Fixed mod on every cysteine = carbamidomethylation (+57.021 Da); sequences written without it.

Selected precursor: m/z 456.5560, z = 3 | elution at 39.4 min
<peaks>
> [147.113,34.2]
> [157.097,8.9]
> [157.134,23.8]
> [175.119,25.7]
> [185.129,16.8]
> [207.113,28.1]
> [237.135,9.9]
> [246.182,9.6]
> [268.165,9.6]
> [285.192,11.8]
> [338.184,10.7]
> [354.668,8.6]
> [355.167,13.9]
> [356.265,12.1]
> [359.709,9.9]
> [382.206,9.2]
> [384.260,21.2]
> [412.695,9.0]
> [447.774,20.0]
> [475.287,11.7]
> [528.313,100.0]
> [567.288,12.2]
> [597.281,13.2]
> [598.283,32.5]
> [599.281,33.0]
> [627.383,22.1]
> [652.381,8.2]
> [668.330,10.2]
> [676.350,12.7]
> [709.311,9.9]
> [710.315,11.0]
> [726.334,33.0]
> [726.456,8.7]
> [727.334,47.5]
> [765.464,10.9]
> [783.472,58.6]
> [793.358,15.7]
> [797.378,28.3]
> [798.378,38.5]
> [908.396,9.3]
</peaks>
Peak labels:
m/z 147.11: y(1) +K
m/z 793.36: y(6)
m/z 908.40: y(7) +D
m/z 567.29: y(9)(2+) +PK
m/z 207.11: a(2)
Suggested sequence: AYPKDPYQEEK
Confidence: high
Modified residues: none
Molecular formula: C62H90N14O21
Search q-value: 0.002
Source protein: Lysosomal acid phosphatase (Acp2, P20611)
Position in protein: 50-60
Organism: Rattus norvegicus
Measured neutral mass: 1366.646 Da
Looks chimeric with: KGVVPGGGLK (2+, m/z 456.29): b(3) 285.19, b(4) 384.26, y(6) 528.31, y(7) 627.38, b(8) 652.38, y(8) 726.46, b(9) 765.46, y(9) 783.47

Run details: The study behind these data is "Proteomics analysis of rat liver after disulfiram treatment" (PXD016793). The sample was obtained from Rattus norvegicus. Conditions of this sample: strain: Sprague-Dawley; material: liver; treatment: none (standard diet alone); dose: 0 mg/kg body weight; medium: standard diet; time: 12 weeks. Digestion enzyme: trypsin. The spectra come from Q Exactive, and fragmentation was by HCD.